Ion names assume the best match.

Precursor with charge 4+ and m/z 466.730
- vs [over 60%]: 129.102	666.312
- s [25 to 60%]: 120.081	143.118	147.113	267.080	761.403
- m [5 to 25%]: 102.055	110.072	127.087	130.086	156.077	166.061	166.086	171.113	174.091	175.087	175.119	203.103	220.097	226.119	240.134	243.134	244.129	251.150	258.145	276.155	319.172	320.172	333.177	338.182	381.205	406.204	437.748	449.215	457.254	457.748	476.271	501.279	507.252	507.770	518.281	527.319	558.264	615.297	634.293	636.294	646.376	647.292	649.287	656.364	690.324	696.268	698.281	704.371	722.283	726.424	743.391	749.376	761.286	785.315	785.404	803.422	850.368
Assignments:
175.119: y1 +R
319.172: y3 +SG
406.204: y4 +S
507.252: y5 +T
636.294: y6 +E
749.376: y7 +L
507.770: y9++ +HK
449.215: y12+++ +DSE
634.293: b6
850.368: b8 +SE
558.264: b10++ +HK
102.055: E immonium
110.072: H immonium
120.081: F immonium
First choice: SRAFGDSEHKLETSSGR (secure, 99%)
Bond coverage: 9 of 16
Source protein: Peptidyl-glycine alpha-amidating monooxygenase (PAM, P19021)
Location: 892-908
Stretches of unproven order: S1-G5, S7-E8, H9-K10, S15-G16

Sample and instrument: Organism(s): Homo sapiens. Recorded for this sample: material: right atrium biopsy; clinical group: mitral valve regurgitation; fraction: 8. Peptides were generated by digestion with trypsin. Instrument and fragmentation method: Q Exactive, HCD.